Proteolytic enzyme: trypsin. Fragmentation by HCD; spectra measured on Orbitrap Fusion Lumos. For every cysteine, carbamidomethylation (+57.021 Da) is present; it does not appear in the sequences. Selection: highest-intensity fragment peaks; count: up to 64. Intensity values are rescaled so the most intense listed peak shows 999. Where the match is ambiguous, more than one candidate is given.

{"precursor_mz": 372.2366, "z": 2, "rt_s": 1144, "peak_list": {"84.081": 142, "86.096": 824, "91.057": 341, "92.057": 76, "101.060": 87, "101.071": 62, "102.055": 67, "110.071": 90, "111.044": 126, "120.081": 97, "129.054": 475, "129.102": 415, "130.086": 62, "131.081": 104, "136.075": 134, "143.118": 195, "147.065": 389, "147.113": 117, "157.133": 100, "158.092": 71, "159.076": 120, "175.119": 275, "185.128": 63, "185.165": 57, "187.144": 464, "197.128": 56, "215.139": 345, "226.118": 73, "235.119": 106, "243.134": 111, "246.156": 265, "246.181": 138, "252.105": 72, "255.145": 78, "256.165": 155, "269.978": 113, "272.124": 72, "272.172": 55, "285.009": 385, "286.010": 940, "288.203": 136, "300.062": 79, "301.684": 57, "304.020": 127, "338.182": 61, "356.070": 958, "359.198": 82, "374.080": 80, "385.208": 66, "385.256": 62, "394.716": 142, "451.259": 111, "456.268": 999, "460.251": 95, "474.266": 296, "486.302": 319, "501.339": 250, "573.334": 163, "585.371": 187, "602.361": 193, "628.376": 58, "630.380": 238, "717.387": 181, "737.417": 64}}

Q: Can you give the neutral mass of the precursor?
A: Result 742.459 Da; calc: (m/z − 1.00728) × 2.

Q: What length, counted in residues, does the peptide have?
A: Number of residues: 7.

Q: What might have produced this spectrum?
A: LEAALVK
ID confidence: 98%

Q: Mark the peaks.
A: 84.08 Imm-K-NH3, 86.10 Imm-L/I, 102.06 Imm-E, 129.10 y1-H2O, 130.09 y1-NH3, 147.11 y1, 215.14 a2, 243.13 b2, 246.18 y2, 385.21 b4, 501.34 y5, 630.38 y6